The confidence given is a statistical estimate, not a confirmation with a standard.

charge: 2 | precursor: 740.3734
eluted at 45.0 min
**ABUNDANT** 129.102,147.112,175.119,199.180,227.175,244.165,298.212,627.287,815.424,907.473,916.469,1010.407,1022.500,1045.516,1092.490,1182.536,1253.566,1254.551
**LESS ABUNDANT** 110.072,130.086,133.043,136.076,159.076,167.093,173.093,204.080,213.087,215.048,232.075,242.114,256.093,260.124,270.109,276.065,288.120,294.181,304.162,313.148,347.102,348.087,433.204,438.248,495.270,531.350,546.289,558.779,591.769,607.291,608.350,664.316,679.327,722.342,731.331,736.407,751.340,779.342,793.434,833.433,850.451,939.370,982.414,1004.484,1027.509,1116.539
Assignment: IIAC(cam)DGGGGALGH(cam)PK
Estimated probability: 0.90
Alternatives: none
Formula: C62H102N20O20S
From protein: NADH dehydrogenase [ubiquinone] iron-sulfur protein 6, mitochondrial (Ndufs6, P52503)
Species: Mus musculus
Neutral mass: 1478.732 Da
Residues the ladder does not order: G9-A10
Ions assigned: [(110.072, "imm(H)"), (129.102, "y1-H2O+"), (130.086, "y1-NH3+"), (133.043, "imm(C(cam))"), (147.112, "y1+"), (199.180, "a2+"), (204.080, "int(AC(cam)-CO)"), (227.175, "b2+"), (232.075, "int(AC(cam))"), (244.165, "y2+"), (276.065, "int(C(cam)D)"), (298.212, "b3+"), (347.102, "int(AC(cam)D)"), (438.248, "y3+"), (495.270, "y4+"), (591.769, "y12++"), (608.350, "y5+"), (627.287, "y13++"), (736.407, "y7+"), (793.434, "y8+"), (850.451, "y9+"), (907.473, "y10+"), (1004.484, "y11-H2O+"), (1022.500, "y11+"), (1182.536, "y12+"), (1253.566, "y13+")]

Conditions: Species of origin: Mus musculus. Experimental condition: genotype: wild type. Digestion of the proteins employed trypsin. Spectra from Q Exactive Plus, fragmentation method HCD.